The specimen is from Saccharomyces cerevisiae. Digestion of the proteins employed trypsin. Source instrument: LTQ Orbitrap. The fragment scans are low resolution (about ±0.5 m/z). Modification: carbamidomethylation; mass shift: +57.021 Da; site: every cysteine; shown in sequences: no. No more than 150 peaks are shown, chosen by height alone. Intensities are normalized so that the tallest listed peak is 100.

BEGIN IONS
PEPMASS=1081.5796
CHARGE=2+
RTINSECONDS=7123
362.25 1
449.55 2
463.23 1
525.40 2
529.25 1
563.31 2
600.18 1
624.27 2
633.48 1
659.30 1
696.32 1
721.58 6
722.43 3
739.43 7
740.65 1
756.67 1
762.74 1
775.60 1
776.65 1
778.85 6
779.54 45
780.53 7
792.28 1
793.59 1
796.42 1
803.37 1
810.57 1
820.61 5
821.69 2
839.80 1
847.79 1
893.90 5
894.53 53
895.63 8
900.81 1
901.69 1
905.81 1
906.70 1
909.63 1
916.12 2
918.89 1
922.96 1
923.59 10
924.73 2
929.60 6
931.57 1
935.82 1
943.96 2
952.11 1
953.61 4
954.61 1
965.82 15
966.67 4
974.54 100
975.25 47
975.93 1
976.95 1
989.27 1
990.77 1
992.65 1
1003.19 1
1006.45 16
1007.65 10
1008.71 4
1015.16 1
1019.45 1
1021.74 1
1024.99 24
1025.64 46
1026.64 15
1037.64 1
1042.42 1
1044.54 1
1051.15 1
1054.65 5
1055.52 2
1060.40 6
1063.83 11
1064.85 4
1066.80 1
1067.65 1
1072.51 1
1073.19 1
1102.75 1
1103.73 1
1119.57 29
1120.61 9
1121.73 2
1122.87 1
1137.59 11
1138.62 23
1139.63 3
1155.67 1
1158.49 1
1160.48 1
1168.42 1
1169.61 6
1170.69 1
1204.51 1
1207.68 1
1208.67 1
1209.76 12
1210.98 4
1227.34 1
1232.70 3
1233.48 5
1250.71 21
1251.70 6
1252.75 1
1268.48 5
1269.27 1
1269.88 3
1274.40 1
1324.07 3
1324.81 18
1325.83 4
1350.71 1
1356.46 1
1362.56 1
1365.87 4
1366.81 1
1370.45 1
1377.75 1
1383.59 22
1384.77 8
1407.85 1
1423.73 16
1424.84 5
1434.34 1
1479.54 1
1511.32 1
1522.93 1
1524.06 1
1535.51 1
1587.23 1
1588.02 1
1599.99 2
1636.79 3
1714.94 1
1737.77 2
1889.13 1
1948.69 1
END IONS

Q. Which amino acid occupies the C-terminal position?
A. That is lysine (K).

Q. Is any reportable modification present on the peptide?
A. Yes, as follows: a heavy SILAC label on K20.

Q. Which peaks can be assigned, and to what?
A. y7+ at 779.54; y8+ at 894.53; y9+ at 1025.64; y10+ at 1138.62; y11+ at 1209.76; y12+ at 1324.81; y13+ at 1423.73; y15+ at 1636.79; y18++ at 974.54; b7+ at 739.43; b9+ at 953.61; b11+ at 1137.59; b13+ at 1383.59; y18-H2O++ at 965.82; b7-H2O+ at 721.58; b8-H2O+ at 820.61; b10-H2O+ at 1006.45; b11-H2O+ at 1119.57; b12-H2O+ at 1250.71; b13-H2O+ at 1365.87; y7+ 13C at 780.53; y8+ 13C at 895.63; b9+ 13C at 954.61; y9+ 13C at 1026.64; b11-H2O+ 13C at 1120.61; y10+ 13C at 1139.63; y12+ 13C at 1325.83; b13+ 13C at 1384.77; y13+ 13C at 1424.84

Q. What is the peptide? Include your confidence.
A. TIPITNVVDAIMDPLNSSQK(+6) (confidence 99%)

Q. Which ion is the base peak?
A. The peak at m/z 974.54 comes from y18++, that is, the last 18 residues (PITNVVDAIMDPLNSSQK), charge 2+.

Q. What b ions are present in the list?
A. b7, b9, b11 and b13.

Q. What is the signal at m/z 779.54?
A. m/z 779.54 is identified as y7+, representing the last 7 residues (PLNSSQK), charge 1+.